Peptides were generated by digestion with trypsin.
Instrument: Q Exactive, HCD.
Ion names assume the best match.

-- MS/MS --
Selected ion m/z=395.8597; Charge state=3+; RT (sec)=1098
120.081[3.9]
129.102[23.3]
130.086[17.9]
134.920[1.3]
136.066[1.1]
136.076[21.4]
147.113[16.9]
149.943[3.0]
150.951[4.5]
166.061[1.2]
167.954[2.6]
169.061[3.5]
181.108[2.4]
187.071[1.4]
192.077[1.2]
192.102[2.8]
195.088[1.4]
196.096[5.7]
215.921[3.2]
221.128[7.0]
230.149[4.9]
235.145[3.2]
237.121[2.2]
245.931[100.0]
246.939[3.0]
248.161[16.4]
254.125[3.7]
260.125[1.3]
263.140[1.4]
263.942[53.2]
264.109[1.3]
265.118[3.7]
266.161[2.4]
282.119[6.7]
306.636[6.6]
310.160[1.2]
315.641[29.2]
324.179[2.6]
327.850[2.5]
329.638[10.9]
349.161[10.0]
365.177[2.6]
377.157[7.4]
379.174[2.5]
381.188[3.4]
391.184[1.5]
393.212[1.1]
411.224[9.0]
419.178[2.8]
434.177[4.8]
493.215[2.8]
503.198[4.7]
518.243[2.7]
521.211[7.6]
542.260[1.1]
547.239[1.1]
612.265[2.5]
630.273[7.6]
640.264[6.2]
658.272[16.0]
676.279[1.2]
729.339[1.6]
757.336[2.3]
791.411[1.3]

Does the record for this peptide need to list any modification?
No, none.

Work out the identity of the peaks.
147.113 is y1 +K; 248.161 is y2 +T; 411.224 is y3 +Y; 324.179 is y5(2+) +HV; 791.411 is y7 +GS; 310.160 is y8(3+) +H; 187.071 is b2 +EG; 676.279 is b7; 129.102 is y1-H2O; 130.086 is y1-NH3; 230.149 is y2-H2O; 393.212 is y3-H2O; 169.061 is b2-H2O; 377.157 is b4-H2O; 434.177 is b5-H2O; 521.211 is b6-H2O; 658.272 is b7-H2O; 329.638 is b7-H2O(2+); 757.336 is b8-H2O; 379.174 is b8-H2O(2+); 264.109 is int HGS-H2O; 282.119 is int HGS; 381.188 is int GSHV; 419.178 is int HGSH; 136.076 is imm(Y)

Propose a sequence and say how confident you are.
EGAHGSHVYTK
Confidence: 0.99